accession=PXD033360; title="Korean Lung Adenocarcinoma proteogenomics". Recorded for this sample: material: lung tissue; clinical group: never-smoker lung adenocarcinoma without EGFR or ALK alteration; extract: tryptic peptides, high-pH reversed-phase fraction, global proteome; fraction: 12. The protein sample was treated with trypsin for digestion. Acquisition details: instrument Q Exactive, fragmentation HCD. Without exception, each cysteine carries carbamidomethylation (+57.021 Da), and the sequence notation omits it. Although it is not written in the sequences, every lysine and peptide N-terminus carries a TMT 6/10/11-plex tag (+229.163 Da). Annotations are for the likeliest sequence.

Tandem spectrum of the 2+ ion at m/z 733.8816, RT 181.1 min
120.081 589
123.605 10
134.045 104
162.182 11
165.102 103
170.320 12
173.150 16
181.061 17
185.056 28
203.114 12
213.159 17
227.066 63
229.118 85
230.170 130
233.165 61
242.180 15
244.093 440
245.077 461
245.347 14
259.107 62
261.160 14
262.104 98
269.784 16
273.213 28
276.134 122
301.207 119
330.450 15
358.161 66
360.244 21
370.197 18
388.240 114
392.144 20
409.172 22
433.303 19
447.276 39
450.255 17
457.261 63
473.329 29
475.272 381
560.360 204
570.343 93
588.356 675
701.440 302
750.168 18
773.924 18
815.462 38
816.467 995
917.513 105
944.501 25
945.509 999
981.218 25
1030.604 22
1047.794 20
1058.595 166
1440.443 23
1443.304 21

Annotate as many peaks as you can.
[(134.05, "y1"), (262.10, "y2"), (409.17, "y3"), (301.21, "b1"), (388.24, "b2"), (475.27, "b3"), (588.36, "b4"), (701.44, "b5"), (816.47, "b6"), (945.51, "b7"), (1058.60, "b8"), (244.09, "y2-H2O"), (245.08, "y2-NH3"), (392.14, "y3-NH3"), (457.26, "b3-H2O"), (570.34, "b4-H2O"), (273.21, "a1"), (360.24, "a2"), (447.28, "a3"), (560.36, "a4"), (917.51, "a7"), (1030.60, "a8"), (229.12, "internal ID"), (233.17, "internal LF-CO"), (261.16, "internal LF"), (276.13, "internal FQ"), (358.16, "internal IDE"), (120.08, "F immonium"), (230.17, "whole tag")]

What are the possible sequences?
ASSIIDELFQD (99%)

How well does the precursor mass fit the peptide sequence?
Since the calculated m/z is 733.8824, the error works out to -1.1 ppm.